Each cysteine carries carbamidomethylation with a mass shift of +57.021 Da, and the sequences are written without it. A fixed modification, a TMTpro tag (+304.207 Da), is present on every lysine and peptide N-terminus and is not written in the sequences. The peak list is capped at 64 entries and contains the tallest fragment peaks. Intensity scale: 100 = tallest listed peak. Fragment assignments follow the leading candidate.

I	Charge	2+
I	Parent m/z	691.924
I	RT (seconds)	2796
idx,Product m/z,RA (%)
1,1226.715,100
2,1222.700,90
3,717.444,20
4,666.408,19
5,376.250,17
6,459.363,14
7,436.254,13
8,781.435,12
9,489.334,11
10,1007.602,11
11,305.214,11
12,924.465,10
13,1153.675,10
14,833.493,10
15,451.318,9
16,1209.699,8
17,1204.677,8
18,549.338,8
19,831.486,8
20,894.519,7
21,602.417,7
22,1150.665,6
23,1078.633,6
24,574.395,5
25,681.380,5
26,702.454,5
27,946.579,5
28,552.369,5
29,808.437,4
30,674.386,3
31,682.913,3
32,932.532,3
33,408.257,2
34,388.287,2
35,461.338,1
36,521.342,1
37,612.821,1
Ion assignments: y1 +K = 451.318 | y2 +T = 552.369 | y3 +N = 666.408 | y4 +D = 781.435 | y5 +L = 894.519 | y6 +L = 1007.602 | b1 +A = 376.250 | b2 +L = 489.334 | b3 +L = 602.417 | b4 +D = 717.444 | b5 +N = 831.486 | b6 +T = 932.532 | a2 = 461.338 | tag ion = 305.214
Top candidate: ALLDNTK
Conf.: high, 99%
Modified residues: only the fixed ones
Share of listed intensity explained: 31%
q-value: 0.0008
Protein's organism: Homo sapiens
Observed mass: 1381.833 Da

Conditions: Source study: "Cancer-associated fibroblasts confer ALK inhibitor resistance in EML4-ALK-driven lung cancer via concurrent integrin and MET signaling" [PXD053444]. The sample is from Homo sapiens. Proteins were digested with trypsin. Instrument | Q Exactive.